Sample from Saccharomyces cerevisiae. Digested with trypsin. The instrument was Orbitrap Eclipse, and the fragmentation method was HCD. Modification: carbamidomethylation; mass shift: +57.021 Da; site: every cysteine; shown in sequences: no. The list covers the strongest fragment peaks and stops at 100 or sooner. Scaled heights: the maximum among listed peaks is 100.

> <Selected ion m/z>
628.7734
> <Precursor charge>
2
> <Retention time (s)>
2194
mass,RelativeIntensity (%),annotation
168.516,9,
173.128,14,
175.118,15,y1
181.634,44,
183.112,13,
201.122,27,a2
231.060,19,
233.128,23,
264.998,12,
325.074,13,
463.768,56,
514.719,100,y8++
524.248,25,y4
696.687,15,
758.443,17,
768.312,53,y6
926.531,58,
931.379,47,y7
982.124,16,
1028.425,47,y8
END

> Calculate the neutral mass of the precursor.
1255.532 Da, found by subtracting 1.00728 from the m/z and multiplying the difference by 2.

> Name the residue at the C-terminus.
Arginine, symbol R.

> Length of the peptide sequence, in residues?
10 residues.

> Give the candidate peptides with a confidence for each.
LDPYDEFSDR (very strong, 99%)

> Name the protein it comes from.
ATP-dependent bile acid permease (YBT1, P32386), residues 1476 to 1485.

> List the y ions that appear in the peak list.
y1, y4, y6, y7 and y8.